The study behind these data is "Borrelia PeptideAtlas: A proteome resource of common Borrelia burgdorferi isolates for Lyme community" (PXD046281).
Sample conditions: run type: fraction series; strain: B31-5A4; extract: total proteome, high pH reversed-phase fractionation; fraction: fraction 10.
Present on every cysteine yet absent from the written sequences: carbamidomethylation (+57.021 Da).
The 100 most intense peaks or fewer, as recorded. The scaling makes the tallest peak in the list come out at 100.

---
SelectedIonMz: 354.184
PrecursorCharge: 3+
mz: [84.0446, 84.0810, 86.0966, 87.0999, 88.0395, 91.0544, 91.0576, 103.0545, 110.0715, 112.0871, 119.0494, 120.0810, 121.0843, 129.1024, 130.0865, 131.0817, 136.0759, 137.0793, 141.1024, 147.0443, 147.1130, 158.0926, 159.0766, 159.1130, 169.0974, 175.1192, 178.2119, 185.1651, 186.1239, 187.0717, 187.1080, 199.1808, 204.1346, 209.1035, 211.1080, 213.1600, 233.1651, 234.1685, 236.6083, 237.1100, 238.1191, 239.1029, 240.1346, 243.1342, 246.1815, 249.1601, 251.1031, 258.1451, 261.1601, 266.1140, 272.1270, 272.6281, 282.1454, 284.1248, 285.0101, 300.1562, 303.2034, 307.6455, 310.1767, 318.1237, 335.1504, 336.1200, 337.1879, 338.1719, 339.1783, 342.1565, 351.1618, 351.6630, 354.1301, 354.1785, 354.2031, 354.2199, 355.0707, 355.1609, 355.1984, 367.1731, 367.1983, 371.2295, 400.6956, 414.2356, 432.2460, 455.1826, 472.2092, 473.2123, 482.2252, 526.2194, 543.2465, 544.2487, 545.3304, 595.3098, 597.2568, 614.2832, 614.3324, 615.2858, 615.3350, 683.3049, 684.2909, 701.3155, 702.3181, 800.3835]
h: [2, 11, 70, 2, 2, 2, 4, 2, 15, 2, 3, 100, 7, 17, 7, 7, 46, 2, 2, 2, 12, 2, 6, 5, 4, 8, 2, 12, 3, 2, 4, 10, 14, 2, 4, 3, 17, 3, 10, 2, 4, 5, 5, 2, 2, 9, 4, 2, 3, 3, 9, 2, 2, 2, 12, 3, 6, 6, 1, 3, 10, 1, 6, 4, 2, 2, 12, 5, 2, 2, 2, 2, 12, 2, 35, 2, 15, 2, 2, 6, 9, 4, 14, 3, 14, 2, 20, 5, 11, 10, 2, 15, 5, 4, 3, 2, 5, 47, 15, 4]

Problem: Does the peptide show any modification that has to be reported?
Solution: No, none.

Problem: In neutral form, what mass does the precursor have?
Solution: 1059.530 Da, where the mass equals 3 times (m/z − 1.00728).

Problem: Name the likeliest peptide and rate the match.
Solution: FLVSAAHCR
Confidence in the match: near certain
Competing matches: n/a

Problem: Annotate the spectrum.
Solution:
86.0966,L/I immonium
87.0999,L/I immonium M+1
110.0715,H immonium
112.0871,R-NH3 immonium
120.0810,F immonium
121.0843,F immonium M+1
131.0817,int. SA-CO
158.0926,y1-NH3
159.0766,int. SA
159.1130,int. VS-CO
169.0974,int. VS-H2O
175.1192,y1
185.1651,int. LV-CO
187.1080,int. VS
209.1035,int. AH
213.1600,int. LV
233.1651,a2
234.1685,a2 M+1
236.6083,y3++
237.1100,y3++ M+1
240.1346,int. VSA-H2O
258.1451,int. VSA
261.1601,b2
272.1270,y4++
272.6281,y4++ M+1
307.6455,y5++
318.1237,y2-NH3
335.1504,y2
342.1565,y6-H2O++
351.1618,y6++
351.6630,y6++ M+1
354.1785,parent+++
367.1731,int. SAAH
371.2295,int. LVSA
400.6956,y7++
455.1826,y3-NH3
472.2092,y3
473.2123,y3 M+1
526.2194,y4-NH3
543.2465,y4
544.2487,y4 M+1
597.2568,y5-NH3
614.2832,y5
615.2858,y5 M+1
683.3049,y6-H2O
684.2909,y6-NH3
701.3155,y6
702.3181,y6 M+1
800.3835,y7

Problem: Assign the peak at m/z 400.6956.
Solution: Ion y7++ is the peak at m/z 400.6956: the last 7 residues (VSAAHCR), charge 2+.

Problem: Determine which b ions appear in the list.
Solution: b2.

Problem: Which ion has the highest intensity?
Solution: m/z 120.0810 is assigned as F immonium, that is, the immonium ion of phenylalanine.

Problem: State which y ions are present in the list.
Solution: y1, y2, y3, y4, y5, y6 and y7.